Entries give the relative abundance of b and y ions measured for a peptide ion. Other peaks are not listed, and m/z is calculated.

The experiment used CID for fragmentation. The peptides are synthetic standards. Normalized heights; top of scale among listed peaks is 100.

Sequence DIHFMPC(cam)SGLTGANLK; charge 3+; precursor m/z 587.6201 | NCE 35
223.142 1 y4++
229.118 1 b2
257.126 1 b4++
260.197 2 y2
302.177 4 y6++
358.719 3 y7++
366.177 2 b3
371.173 4 b6++
374.240 4 y3
387.229 2 y8++
430.745 8 y9++
445.277 9 y4
451.188 24 b7++
494.704 13 b8++
502.298 68 y5
513.246 5 b4
523.215 19 b9++
559.287 40 y11++
579.757 61 b10++
603.346 66 y6
624.807 1 y12++
630.281 100 b11++
644.286 22 b5
658.792 5 b12++
694.310 10 b13++
698.342 4 y13++
716.430 10 y7
741.339 2 b6
751.332 5 b14++
766.871 2 y14++
773.452 15 y8
807.874 10 b15++
823.413 20 y15++
860.484 11 y9
901.370 9 b7
988.402 4 b8
1020.514 1 y10
1045.423 10 b9
1117.567 1 y11
1158.507 3 b10
1259.555 1 b11

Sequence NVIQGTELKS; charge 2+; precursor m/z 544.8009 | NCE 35
214.119 30 b2
234.145 8 y2
327.203 29 b3
347.229 6 y3
381.703 1 y7++
438.245 11 y8++
455.261 10 b4
476.271 3 y4
487.779 3 y9++
492.280 27 b9++
512.283 3 b5
577.319 3 y5
613.330 8 b6
634.341 25 y6
742.373 6 b7
762.399 38 y7
855.457 30 b8
875.483 100 y8
974.552 1 y9
983.552 2 b9

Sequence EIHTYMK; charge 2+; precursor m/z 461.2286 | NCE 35
147.113 22 y1
241.124 3 b4++
243.134 33 b2
278.153 9 y2
322.656 9 b5++
340.165 74 y5++
380.193 15 b3
388.176 98 b6++
396.707 35 y6++
441.217 26 y3
481.241 4 b4
542.264 49 y4
644.304 26 b5
679.323 100 y5
775.344 23 b6
792.407 5 y6

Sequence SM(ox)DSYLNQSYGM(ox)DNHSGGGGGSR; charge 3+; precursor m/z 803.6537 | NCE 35
235.075 2 b2
245.622 1 y6++
262.151 3 y2
274.133 1 y7++
319.172 1 y3
350.102 6 b3
376.194 1 y4
386.178 2 y9++
433.215 1 y5
437.134 5 b4
443.200 3 y10++
490.237 2 y6
500.713 5 y11++
547.258 6 y7
574.231 11 y12++
600.197 6 b5
602.742 32 y13++
634.290 7 y8
684.273 23 y14++
713.281 9 b6
727.789 53 y15++
771.349 5 y9
791.819 37 y16++
827.324 4 b7
848.840 58 y17++
885.392 3 y10
888.335 2 b15++
905.382 81 y18++
931.851 1 b16++
955.383 11 b8
960.362 1 b17++
986.914 45 y19++
988.873 1 b18++
1000.419 1 y11
1030.430 33 y20++
1042.415 2 b9
1045.894 1 b20++
1087.943 100 y21++
1117.921 1 b22++
1147.454 1 y12
1161.461 1 y22++
1204.476 2 y13
1205.478 4 b10
1262.499 1 b11
1367.539 1 y14
1409.535 1 b12
1454.571 1 y15
1524.562 1 b13

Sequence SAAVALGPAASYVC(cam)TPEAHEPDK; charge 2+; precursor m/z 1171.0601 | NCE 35
329.182 1 b4
359.193 15 y3
400.219 7 b5
488.235 10 y4
513.303 6 b6
570.325 12 b7
625.294 11 y5
667.377 1 b8
696.331 20 y6
723.322 1 y12++
738.414 9 b9
766.838 5 y13++
802.357 6 y14++
809.452 19 b10
825.374 9 y7
837.875 1 y15++
886.401 52 y16++
896.484 10 b11
914.912 91 y17++
922.427 65 y8
927.446 1 b19++
971.454 73 y18++
1006.973 64 y19++
1023.474 37 y9
1040.494 1 b21++
1056.507 24 y20++
1059.547 13 b12
1092.026 20 y21++
1098.007 6 b22++
1127.544 25 y22++
1158.615 17 b13
1183.505 40 y10
1282.573 53 y11
1318.646 10 b14
1419.694 19 b15
1445.637 46 y12
1516.746 1 b16
1532.669 89 y13
1603.706 33 y14
1645.789 7 b17
1674.743 5 y15
1716.826 7 b18
1771.796 100 y16
1828.817 92 y17
1853.885 10 b19
1941.901 18 y18
1982.928 29 b20